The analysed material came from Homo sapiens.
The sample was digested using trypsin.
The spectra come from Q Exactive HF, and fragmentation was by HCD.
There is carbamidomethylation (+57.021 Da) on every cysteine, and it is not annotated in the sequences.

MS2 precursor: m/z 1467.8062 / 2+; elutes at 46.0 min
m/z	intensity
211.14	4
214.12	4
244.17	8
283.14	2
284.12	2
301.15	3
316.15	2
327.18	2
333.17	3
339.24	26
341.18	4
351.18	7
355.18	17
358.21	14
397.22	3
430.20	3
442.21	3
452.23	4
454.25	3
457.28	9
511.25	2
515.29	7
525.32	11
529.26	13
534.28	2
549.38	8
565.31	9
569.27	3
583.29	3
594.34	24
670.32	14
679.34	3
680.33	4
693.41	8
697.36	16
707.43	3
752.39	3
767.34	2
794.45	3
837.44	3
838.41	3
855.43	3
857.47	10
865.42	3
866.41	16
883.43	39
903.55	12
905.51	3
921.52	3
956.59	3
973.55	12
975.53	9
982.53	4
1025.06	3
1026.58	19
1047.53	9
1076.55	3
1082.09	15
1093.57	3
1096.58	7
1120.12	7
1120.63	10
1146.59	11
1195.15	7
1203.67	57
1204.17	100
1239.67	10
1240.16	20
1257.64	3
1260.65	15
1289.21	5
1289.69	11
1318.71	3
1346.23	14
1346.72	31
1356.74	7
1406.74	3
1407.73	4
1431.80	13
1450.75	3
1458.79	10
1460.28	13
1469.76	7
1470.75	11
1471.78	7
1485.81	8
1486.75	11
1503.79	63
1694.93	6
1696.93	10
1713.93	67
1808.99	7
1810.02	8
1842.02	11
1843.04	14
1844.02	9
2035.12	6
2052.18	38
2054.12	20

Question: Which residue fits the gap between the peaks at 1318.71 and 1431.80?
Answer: Delta = 113.09; match: leucine or isoleucine (L/I) (residue mass 113.08).

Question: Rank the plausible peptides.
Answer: VNSLDPAWPIKPLPPNVNTSSIHVNPK (good, 90%)

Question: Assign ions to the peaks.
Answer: {"int(PI)": 211.14, "b2": 214.12, "y2": 244.17, "b3-H2O": 283.14, "b3-NH3": 284.12, "b3": 301.15, "int(SLD)": 316.15, "int(PIK)": 339.24, "y3-NH3": 341.18, "int(HVN)": 351.18, "int(PAW)": 355.18, "y3": 358.21, "int(WPI)": 397.22, "int(NSLD)": 430.20, "int(PAWP)": 452.23, "y4": 457.28, "b5-H2O": 511.25, "int(WPIK)": 525.32, "b5": 529.26, "int(PIKPL)": 549.38, "int(PAWPI)": 565.31, "y5": 594.34, "b7-H2O": 679.34, "b7-NH3": 680.33, "int(PAWPIK)": 693.41, "b7": 697.36, "y6": 707.43, "y14 2+": 752.39, "y7": 794.45, "a8": 855.43, "y16 2+": 857.47, "b8-H2O": 865.42, "b8-NH3": 866.41, "b8": 883.43, "y17 2+": 921.52, "y9": 982.53, "y19 2+": 1026.58, "b10-NH3": 1076.55, "b10": 1093.57, "y10": 1096.58, "y22-NH3 2+": 1195.15, "y22 2+": 1203.67, "y22 2+ M+1": 1204.17, "b23 2+": 1239.67, "b23 2+ M+1": 1240.16, "b24 2+": 1289.21, "b12": 1318.71, "b25 2+": 1346.23, "y13": 1406.74, "y13 M+1": 1407.73, "b13": 1431.80, "precursor-H2O 2+": 1458.79, "y14-NH3": 1486.75, "y14": 1503.79, "y16-NH3": 1696.93, "y16": 1713.93, "y17": 1842.02, "y19-NH3": 2035.12, "y19": 2052.18, "b19": 2054.12}